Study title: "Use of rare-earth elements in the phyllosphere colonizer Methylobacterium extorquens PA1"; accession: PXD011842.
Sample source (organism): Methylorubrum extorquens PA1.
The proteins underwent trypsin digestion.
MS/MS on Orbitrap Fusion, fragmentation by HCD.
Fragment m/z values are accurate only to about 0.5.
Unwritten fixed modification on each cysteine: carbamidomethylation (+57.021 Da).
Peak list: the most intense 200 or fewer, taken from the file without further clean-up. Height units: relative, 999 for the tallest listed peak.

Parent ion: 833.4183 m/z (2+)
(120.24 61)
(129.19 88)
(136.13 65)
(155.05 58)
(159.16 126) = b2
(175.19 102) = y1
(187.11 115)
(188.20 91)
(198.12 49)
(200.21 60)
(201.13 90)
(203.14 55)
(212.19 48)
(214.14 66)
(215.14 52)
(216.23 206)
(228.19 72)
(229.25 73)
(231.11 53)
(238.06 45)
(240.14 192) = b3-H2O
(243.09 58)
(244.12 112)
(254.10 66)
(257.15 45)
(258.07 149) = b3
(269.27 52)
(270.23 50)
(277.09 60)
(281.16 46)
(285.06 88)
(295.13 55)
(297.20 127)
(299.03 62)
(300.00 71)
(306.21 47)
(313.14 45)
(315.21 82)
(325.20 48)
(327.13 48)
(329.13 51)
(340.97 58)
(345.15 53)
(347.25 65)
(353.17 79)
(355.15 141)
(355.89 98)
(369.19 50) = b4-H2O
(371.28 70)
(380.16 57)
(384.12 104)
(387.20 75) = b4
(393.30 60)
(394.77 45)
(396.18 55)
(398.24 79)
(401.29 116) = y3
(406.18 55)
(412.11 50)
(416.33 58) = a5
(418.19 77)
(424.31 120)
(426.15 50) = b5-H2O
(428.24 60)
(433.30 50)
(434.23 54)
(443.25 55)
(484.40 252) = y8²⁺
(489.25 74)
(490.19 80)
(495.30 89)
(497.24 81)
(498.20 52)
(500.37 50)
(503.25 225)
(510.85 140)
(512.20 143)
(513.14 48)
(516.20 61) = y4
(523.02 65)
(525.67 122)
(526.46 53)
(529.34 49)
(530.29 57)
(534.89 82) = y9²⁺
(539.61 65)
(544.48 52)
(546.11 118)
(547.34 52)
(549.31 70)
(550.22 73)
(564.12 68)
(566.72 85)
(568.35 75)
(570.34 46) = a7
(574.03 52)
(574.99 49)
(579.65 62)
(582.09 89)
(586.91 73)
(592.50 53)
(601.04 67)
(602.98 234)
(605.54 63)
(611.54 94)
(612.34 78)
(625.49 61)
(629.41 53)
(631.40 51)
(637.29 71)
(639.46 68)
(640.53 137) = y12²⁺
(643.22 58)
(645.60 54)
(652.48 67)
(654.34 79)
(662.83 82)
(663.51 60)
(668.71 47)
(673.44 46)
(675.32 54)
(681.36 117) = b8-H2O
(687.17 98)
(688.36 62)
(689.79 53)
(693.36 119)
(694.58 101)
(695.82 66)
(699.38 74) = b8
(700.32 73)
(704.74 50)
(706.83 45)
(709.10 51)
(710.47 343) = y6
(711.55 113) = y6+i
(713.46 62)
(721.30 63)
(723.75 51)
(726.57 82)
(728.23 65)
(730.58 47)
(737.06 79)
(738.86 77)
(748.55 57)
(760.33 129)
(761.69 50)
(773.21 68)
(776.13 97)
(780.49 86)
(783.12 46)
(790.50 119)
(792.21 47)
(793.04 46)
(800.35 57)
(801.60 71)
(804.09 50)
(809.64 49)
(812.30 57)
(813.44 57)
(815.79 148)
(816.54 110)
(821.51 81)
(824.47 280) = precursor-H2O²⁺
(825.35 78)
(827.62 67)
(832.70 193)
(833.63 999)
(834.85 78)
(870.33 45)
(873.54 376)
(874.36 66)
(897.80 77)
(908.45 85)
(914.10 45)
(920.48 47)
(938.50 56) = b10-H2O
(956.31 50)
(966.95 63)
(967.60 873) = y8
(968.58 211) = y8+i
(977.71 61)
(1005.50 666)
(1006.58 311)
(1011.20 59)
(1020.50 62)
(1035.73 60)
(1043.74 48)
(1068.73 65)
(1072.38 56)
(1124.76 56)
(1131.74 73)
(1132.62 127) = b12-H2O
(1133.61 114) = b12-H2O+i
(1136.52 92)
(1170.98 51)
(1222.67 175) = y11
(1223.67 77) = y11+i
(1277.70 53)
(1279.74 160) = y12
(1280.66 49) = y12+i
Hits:
* ASVEGPGTPCPPDLLR - confident, 99%
Chemical formula: C71H116N20O24S | Precursor error: +1.7 ppm | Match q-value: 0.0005 | Order not shown by the fragments: A1-S2, P6-G7, P9-C10